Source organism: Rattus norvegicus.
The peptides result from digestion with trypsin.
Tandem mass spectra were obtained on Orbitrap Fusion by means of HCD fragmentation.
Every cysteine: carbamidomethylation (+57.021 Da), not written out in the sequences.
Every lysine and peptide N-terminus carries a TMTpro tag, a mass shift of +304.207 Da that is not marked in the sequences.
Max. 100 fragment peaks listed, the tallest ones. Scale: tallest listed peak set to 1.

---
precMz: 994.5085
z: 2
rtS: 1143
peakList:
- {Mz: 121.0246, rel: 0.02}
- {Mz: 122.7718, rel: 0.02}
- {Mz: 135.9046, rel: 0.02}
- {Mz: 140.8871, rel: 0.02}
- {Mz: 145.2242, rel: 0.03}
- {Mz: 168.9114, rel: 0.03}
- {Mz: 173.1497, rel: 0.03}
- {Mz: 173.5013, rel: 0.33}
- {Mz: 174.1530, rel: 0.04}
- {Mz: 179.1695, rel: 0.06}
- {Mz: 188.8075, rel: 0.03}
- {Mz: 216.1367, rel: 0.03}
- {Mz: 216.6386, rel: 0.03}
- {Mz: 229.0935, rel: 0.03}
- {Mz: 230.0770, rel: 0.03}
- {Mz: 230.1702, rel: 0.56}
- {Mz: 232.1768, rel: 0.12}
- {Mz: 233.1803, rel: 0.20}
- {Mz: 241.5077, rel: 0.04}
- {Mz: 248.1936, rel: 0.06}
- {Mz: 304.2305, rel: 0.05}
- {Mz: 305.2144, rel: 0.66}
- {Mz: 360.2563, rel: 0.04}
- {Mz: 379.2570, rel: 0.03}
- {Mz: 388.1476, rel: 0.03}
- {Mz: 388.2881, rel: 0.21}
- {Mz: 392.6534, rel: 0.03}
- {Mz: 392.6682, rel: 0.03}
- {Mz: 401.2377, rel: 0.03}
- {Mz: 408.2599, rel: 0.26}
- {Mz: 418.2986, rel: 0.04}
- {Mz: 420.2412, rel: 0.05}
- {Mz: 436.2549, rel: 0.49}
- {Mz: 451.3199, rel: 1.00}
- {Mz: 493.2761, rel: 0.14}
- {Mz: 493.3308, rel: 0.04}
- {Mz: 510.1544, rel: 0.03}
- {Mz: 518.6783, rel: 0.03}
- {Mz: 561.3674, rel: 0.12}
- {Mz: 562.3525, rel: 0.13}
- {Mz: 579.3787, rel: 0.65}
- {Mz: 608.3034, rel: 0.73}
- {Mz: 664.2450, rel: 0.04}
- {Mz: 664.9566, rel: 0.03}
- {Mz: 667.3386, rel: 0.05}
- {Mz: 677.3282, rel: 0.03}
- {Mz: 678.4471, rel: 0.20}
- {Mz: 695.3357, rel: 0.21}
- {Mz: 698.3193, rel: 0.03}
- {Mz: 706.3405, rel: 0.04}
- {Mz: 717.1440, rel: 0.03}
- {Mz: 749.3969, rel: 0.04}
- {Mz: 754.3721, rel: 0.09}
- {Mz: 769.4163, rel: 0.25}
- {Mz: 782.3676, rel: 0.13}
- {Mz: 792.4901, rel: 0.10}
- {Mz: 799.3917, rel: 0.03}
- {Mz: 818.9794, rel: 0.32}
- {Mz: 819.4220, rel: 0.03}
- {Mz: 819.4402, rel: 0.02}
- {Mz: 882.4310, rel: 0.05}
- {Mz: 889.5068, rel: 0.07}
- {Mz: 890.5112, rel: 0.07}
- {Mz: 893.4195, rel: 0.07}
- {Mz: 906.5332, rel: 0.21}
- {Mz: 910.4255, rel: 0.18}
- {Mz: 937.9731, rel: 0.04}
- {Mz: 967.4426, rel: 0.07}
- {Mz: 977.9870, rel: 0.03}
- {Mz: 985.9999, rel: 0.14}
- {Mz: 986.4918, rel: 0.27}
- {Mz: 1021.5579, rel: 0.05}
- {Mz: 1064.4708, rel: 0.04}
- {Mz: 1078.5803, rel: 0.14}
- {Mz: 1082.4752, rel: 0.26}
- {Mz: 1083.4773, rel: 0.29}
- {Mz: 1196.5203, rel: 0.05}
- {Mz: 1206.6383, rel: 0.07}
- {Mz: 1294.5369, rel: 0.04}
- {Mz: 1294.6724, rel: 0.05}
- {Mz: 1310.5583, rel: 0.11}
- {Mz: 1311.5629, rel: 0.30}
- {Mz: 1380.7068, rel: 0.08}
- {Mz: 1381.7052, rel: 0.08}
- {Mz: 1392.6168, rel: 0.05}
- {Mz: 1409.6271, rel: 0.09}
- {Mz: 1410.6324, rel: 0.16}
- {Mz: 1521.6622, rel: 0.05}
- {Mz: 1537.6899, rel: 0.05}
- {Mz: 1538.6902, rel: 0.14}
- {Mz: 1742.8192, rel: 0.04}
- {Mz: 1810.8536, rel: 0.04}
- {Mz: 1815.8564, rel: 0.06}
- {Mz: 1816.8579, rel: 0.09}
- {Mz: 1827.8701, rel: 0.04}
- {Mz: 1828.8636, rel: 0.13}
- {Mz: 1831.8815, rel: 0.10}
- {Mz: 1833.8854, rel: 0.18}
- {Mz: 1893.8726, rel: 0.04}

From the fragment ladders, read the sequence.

A neutral mass of 1987.002 Da follows from the precursor at m/z 994.5085 with charge 2+.

We read the y series from the C-terminus, starting from water plus a proton (19.018):
y1 451.3199: +432.3021 = K(+304.21)
y2 579.3787: +128.0588 = Q
y3 678.4471: +99.0684 = V
y4 792.4901: +114.0430 = N
y5 906.5332: +114.0431 = N
y6 1021.5579: +115.0247 = D
y7 1078.5803: +57.0224 = G
y8 1206.6383: +128.0580 = Q
y10 1380.7068: +174.0685 = perhaps S + S
Final y -> MH+: 607.30 = an unread stretch

Beginning at a proton (1.007), read the b ions from the N-terminus:
b1 436.2549: +435.2476 = M with the terminal +304.21
b2 493.2761: +57.0212 = G
b3 608.3034: +115.0273 = D
b4 695.3357: +87.0323 = S
b5 782.3676: +87.0319 = S
b6 910.4255: +128.0579 = Q
b7 967.4426: +57.0171 = G
b8 1082.4752: +115.0326 = D
b9 1196.5203: +114.0451 = N
b10 1310.5583: +114.0380 = N
b11 1409.6271: +99.0688 = V
b12 1537.6899: +128.0628 = Q
Last b ion to MH+ minus water: 432.31 = K(+304.21)

Answer: the peptide is MGDSSQGDNNVQK, with calculated mass 1986.993 Da.

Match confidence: fairly high
Ion assignments: [(229.09, "internal NN"), (230.08, "internal DN"), (305.21, "intact tag"), (388.15, "internal SQGD"), (408.26, "a1+"), (436.25, "b1+"), (451.32, "y1+"), (493.28, "b2+"), (561.37, "y2-H2O+"), (562.35, "y2-NH3+"), (579.38, "y2+"), (608.30, "b3+"), (667.34, "a4+"), (677.33, "b4-H2O+"), (678.45, "y3+"), (695.34, "b4+"), (754.37, "a5+"), (782.37, "b5+"), (792.49, "y4+"), (882.43, "a6+"), (889.51, "y5-NH3+"), (890.51, "y5-NH3+ iso1"), (906.53, "y5+"), (910.43, "b6+"), (967.44, "b7+"), (1021.56, "y6+"), (1064.47, "b8-H2O+"), (1078.58, "y7+"), (1082.48, "b8+"), (1083.48, "b8+ iso1"), (1196.52, "b9+"), (1206.64, "y8+"), (1310.56, "b10+"), (1380.71, "y10+"), (1381.71, "y10+ iso1"), (1409.63, "b11+"), (1537.69, "b12+")]